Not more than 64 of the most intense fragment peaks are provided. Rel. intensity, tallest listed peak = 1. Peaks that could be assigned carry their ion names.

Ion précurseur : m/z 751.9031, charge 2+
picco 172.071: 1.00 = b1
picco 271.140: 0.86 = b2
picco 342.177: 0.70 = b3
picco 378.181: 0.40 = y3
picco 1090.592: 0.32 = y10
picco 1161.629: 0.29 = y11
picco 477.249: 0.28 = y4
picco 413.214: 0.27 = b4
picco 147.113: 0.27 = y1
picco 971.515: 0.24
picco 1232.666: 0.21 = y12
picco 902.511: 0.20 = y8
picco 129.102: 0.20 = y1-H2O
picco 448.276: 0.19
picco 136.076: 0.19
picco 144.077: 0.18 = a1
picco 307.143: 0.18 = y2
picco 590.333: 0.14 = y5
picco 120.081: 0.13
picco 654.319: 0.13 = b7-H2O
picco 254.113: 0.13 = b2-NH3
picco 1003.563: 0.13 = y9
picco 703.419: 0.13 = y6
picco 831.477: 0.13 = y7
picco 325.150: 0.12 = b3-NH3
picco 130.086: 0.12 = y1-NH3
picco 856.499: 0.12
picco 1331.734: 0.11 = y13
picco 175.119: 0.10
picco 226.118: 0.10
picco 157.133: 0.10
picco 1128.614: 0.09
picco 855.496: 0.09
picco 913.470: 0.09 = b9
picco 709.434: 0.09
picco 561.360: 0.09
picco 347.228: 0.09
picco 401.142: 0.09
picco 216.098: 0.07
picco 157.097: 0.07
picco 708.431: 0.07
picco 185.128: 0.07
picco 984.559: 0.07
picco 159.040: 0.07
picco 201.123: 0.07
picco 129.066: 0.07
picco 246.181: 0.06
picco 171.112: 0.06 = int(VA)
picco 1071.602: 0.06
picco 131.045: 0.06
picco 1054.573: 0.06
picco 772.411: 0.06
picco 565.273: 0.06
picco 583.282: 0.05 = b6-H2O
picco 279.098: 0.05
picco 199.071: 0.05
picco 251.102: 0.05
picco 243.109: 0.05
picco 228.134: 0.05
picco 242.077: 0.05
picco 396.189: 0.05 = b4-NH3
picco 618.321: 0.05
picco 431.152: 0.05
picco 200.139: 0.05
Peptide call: (carb)-QVAASTAQLLVAC(cam)K (very likely)
PTMs: carbamylation on the N-terminus and carbamidomethylation on C13
Chemical formula: C63H111N19O21S
Error: -0.4 ppm
Intensity explained: 69%
Residues whose order the peaks leave open: none

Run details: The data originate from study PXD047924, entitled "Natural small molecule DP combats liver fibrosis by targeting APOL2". The sample comes from Homo sapiens. Sample conditions: strain: LX-2; material: hepatic stellate cells (live-cell labeling); comparison: 20 µM DP-PT probe versus 20 µM DP-PT probe plus 100 µM DP. The digestion used trypsin. Fragmentation by HCD; spectra measured on Q Exactive.